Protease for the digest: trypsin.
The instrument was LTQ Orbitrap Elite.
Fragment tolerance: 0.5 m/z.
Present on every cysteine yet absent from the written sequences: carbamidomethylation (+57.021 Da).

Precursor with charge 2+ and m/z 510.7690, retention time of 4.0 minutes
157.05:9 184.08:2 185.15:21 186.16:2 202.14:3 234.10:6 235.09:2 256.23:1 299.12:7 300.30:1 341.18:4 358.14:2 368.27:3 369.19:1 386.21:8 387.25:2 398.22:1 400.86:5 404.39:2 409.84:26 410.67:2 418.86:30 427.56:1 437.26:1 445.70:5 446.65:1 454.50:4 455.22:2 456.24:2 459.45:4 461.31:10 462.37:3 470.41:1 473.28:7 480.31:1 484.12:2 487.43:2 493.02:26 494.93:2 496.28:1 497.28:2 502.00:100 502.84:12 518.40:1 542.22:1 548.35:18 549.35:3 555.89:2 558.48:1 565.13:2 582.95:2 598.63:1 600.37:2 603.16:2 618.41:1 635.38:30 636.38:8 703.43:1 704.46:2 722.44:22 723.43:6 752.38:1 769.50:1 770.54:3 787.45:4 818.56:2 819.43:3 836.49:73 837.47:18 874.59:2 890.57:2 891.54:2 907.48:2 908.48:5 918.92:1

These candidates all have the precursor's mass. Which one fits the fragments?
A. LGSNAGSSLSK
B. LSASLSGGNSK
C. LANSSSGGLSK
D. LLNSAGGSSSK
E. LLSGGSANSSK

Select C (LANSSSGGLSK).

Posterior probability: 99%
Annotation: precursor-H2O++ = 502.00, y9 = 836.49, y9++ = 418.86, y7 = 635.38, y9-H2O++ = 409.84, y8 = 722.44, b2 = 185.15, y9 13C = 837.47, y6 = 548.35, y5 = 461.31, a2 = 157.05, b4 = 386.21, y7 13C = 636.38, b5 = 473.28, b3 = 299.12, y8 13C = 723.43, y2 = 234.10, b9 = 787.45, b9-NH3 = 770.54, y9-NH3 = 819.43, b4-H2O = 368.27, y5 13C = 462.37, y6 13C = 549.35, b5-NH3 = 456.24, y4 = 404.39, b7-NH3 = 600.37, y9-H2O = 818.56